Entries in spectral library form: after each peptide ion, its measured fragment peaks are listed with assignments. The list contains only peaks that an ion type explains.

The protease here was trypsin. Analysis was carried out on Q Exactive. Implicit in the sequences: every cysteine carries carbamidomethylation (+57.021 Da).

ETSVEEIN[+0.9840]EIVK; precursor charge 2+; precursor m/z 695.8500
- 1160.602 (44) y10
- 1073.571 (4) y9
- 974.502 (100) y8
- 956.496 (28) y8-H2O
- 845.458 (50) y7
- 716.417 (38) y6
- 603.333 (74) y5
- 488.306 (28) y4
- 399.185 (39) b4-H2O
- 359.264 (10) y3
- 358.160 (14) int. VEE
- 318.128 (9) b3
- 300.119 (34) b3-H2O
- 259.092 (15) int. EE
- 246.181 (16) y2
- 245.076 (4) int. N[+0.9840]E
- 231.097 (15) b2
- 229.117 (4) int. VE
- 213.087 (19) b2-H2O
- 203.102 (17) a2
- 201.123 (2) int. VE-CO
- 187.107 (13) int. SV
- 159.112 (23) int. SV-CO
- 147.113 (21) y1
Estimated probability: 99%